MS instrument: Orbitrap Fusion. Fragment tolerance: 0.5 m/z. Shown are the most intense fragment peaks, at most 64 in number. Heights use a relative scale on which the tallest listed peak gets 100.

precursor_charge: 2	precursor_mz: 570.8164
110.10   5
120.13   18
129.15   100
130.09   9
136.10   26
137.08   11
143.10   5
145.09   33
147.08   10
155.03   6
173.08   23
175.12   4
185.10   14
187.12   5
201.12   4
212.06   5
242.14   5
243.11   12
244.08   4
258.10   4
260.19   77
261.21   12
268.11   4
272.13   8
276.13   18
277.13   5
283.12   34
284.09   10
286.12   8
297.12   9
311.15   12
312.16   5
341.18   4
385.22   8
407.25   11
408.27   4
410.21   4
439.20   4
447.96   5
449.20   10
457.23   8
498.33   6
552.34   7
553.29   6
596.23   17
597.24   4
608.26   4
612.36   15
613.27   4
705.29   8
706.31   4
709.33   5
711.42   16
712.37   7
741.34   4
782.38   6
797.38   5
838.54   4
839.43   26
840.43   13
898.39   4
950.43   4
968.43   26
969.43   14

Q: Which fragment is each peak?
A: 185.10 = y1, 272.13 = y2, 385.22 = y3, 498.33 = y4, 612.36 = y5, 711.42 = y6, 782.38 = y7, 839.43 = y8, 968.43 = y9, 173.08 = b2, 950.43 = y9-18, 155.03 = b2-18, 341.18 = b4-18, 145.09 = a2, 613.27 = y5 13C, 712.37 = y6 13C, 840.43 = y8 13C, 969.43 = y9 13C

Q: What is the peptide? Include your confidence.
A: TAEGAVNLISR(+10) (0.99)

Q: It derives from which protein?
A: Methylenetetrahydrofolate reductase (NADPH) (MTHFR, P42898), residues 69 to 79.

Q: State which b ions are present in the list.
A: b2.